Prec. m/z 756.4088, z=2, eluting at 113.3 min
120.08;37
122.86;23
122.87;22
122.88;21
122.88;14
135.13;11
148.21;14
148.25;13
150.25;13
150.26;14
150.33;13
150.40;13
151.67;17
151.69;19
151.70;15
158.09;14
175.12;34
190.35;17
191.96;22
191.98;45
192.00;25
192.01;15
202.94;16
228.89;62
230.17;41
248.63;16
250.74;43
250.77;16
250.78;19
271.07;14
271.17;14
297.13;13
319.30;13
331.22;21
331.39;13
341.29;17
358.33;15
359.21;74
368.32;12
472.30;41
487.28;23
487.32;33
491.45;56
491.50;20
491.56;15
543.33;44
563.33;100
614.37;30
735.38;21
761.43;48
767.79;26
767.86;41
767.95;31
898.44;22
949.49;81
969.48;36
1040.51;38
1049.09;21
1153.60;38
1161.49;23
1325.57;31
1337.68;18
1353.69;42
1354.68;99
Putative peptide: [TMT6plex]-ELAAYGDFQLR
P(correct): 99%
Calculated mass: 1510.7983 Da | Precursor error: +3.1 ppm | Bond coverage: 7 of 10 | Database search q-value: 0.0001 | Neutral mass: 1510.803 Da
Peak labels:
120.08	imm F
158.09	y1-17
175.12	y1
230.17	tag ion
271.17	y2-17
331.22	a1
359.21	b1
472.30	b2
543.33	b3
563.33	y4
614.37	b4
735.38	y6
898.44	y7
949.49	b7
969.48	y8
1040.51	y9
1153.60	y10

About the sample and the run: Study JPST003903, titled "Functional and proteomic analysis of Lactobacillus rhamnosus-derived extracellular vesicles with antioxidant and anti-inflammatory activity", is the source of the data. Sample: Lacticaseibacillus rhamnosus. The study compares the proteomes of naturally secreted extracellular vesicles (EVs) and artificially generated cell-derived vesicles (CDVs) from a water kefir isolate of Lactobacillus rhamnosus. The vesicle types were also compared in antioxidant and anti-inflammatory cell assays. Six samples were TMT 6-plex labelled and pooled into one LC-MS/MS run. The sample: strain: BS-Pro-8 (KCTC 15876BP); material: bacterial vesicles (extracellular vesicles and cell-derived vesicles, pooled); method: TMT 6-plex, nano-LC C18, Orbitrap Exploris 480; tmt channels: extracellular vesicles and cell-derived vesicles. Proteins were subjected to digestion with trypsin. The data were collected using HCD fragmentation.